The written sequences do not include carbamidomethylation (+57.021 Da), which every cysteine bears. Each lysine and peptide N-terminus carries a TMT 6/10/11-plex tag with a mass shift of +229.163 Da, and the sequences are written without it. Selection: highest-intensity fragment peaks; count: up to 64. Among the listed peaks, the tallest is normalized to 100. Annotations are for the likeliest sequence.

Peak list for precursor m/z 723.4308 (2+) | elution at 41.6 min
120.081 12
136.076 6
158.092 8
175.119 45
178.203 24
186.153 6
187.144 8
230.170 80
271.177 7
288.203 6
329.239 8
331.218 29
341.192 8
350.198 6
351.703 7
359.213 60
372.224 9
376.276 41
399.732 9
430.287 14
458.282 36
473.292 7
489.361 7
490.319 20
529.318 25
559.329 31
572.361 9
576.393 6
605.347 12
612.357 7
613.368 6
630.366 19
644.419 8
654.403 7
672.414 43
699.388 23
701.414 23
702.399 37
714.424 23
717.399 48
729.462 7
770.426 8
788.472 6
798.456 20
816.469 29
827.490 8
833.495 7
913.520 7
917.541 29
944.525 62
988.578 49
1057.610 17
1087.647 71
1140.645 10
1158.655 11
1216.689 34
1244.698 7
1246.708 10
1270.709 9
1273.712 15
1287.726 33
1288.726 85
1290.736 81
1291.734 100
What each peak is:
ion	m/z
y1	175.119
y2	288.203
y6	729.462
y8	917.541
y9	988.578
y10	1087.647
b1	359.213
b2	458.282
b3	529.318
b4	630.366
b5	717.399
b6	816.469
b7	944.525
b8	1057.610
b9	1158.655
y1-NH3	158.092
y2-NH3	271.177
y3-NH3	372.224
y5-NH3	613.368
b4-H2O	612.357
b5-H2O	699.388
b6-H2O	798.456
b9-H2O	1140.645
a1	331.218
a2	430.287
a6	788.472
prec-H2O(2+)	714.424
whole tag	230.170
Putative peptide: EVATSVQLTLR (99%)
Modifications: only the fixed ones
Molecular formula: C60[13C]4H113N16[15N]O20
Precursor mass error: +1.3 ppm
Backbone bonds with an ion: 10 of 10
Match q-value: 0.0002
Protein: Uricase (Uox, P25688)
Location: 42-52
Organism: Mus musculus
Observed mass: 1444.847 Da

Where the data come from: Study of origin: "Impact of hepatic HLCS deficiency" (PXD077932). The biological material was derived from Mus musculus. Study of how liver-specific loss of the biotin ligase Hlcs, which removes all biotin-dependent carboxylation, changes the liver proteome. Livers of 24 h fasted Hlcs floxed mice injected with eGFP (control) or iCre virus were pooled in one TMT 10-plex set and fractionated into 24 fractions. Experimental condition: run type: fraction series; material: liver; genotype: Hlcs floxed; time: 24 h fasted; tmt mix: eGFP-injected control and iCre-injected Hlcs liver knockout; fraction: 2. The protein sample was treated with trypsin for digestion. The spectra come from Orbitrap Fusion Lumos, and fragmentation was by HCD.